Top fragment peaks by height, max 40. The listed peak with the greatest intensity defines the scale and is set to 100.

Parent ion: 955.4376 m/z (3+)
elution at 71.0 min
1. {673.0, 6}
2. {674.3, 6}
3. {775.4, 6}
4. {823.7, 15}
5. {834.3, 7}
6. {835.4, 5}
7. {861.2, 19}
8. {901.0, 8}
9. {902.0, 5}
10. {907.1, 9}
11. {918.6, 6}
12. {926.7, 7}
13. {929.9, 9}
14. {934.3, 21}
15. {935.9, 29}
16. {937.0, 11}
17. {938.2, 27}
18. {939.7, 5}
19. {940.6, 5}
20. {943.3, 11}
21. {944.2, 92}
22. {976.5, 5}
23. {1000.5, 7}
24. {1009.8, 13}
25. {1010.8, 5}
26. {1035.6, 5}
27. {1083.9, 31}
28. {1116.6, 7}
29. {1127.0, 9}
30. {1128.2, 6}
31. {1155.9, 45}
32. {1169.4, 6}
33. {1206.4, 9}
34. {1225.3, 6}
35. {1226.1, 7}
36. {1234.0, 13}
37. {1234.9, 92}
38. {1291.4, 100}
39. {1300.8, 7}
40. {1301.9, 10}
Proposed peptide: [Carbamidomethyl]-QVIGTGSFFPKGEDFYC[Carbamidomethyl]VTC[Carbamidomethyl]HETK [0.35]
Precursor neutral mass: 2863.291 Da
Peak identities:
674.3,y5
775.4,y6
673.0,y10^2
823.7,y13^2
935.9,y15^2
1009.8,y16^2
1234.0,y21^2
834.3,b15^2
1000.5,y16-18^2
976.5,b9-18
907.1,b16-18^2 or b23^3

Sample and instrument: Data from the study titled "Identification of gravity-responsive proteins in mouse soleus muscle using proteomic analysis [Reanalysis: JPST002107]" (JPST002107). Origin (species): Mus musculus. Peptides were produced with trypsin as the protease. Instrument: LTQ Orbitrap Elite (fragmentation by CID). Low-resolution MS/MS; allow 0.5 m/z on fragment masses.